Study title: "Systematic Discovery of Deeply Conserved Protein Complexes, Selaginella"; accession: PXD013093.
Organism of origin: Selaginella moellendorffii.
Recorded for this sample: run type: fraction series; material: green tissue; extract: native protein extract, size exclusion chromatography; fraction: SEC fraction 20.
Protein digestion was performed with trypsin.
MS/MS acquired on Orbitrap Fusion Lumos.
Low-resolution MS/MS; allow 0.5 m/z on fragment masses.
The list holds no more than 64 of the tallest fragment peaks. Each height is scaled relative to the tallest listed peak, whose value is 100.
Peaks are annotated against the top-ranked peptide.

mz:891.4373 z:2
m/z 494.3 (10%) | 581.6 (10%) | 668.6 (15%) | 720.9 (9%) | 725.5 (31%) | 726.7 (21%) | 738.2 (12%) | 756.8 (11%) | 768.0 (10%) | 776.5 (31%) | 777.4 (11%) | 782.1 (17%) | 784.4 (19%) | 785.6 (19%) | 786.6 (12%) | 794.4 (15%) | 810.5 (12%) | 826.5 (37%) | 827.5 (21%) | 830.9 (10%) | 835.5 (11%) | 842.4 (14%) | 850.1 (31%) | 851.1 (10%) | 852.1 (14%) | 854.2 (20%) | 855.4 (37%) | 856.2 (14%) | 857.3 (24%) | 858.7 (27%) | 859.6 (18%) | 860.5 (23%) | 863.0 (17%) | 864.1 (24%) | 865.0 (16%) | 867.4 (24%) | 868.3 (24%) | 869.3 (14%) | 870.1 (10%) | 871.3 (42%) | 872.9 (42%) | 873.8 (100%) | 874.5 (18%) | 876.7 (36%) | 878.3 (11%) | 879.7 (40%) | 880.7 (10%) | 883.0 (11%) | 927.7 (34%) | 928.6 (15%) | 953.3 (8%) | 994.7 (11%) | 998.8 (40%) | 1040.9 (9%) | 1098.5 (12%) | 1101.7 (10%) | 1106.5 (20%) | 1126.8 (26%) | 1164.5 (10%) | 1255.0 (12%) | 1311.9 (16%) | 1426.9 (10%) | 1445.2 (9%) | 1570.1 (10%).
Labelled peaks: y4 = 494.3; y5 = 581.6; y6 = 668.6; y7 = 725.5; b7 = 784.4; y15 2+ = 785.6; y8 = 826.5; y8 isotope = 827.5; b8 = 855.4; b8 isotope = 856.2; y9 = 927.7; y9 isotope = 928.6; y10 = 998.8; y11 = 1126.8; y12 = 1255.0; y13 = 1311.9; b15-H2O = 1426.9; y15 = 1570.1
Sequence: LVEEGQQATTGSSGVYR
Confidence in the match: 99%
PTMs: none
Share of listed intensity explained: 30%
Backbone bonds with an ion: 11 of 16
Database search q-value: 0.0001
Precursor neutral mass: 1780.860 Da
Order not fixed by the main ion series: L1-V2, G14-R17